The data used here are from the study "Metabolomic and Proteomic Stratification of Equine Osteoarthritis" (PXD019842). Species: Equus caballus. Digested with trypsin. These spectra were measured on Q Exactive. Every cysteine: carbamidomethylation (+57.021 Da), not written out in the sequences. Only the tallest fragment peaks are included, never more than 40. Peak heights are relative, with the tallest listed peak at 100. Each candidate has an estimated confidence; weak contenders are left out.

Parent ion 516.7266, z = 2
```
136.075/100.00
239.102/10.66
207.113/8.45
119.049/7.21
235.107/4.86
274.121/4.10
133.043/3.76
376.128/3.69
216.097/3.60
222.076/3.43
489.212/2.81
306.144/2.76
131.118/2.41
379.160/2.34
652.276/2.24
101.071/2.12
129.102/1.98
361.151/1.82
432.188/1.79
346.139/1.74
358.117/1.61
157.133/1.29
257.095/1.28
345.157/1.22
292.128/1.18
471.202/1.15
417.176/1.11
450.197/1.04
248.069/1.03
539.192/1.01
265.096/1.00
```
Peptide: ICSQYAAYG, weak, 50% or LCSQYAAYG, weak, 50%
Precursor neutral mass: 1031.439 Da
Ion assignments (first sequence):
```
136.075/100.00 = immonium Y
239.102/10.66 = y2
207.113/8.45 = int YA-CO
119.049/7.21 = ?
235.107/4.86 = int YA
274.121/4.10 = b2
133.043/3.76 = immonium C(cam)
376.128/3.69 = int CSQ
216.097/3.60 = int SQ
222.076/3.43 = ?
489.212/2.81 = b4
306.144/2.76 = int YAA
131.118/2.41 = ?
379.160/2.34 = int SQY
652.276/2.24 = b5
101.071/2.12 = immonium Q
129.102/1.98 = ?
361.151/1.82 = b3
432.188/1.79 = ?
346.139/1.74 = ?
358.117/1.61 = int CSQ-H2O
157.133/1.29 = ?
257.095/1.28 = ?
345.157/1.22 = ?
292.128/1.18 = y3-H2O
471.202/1.15 = b4-H2O
417.176/1.11 = ?
450.197/1.04 = int SQYA
248.069/1.03 = int CS
539.192/1.01 = int CSQY
265.096/1.00 = ?
```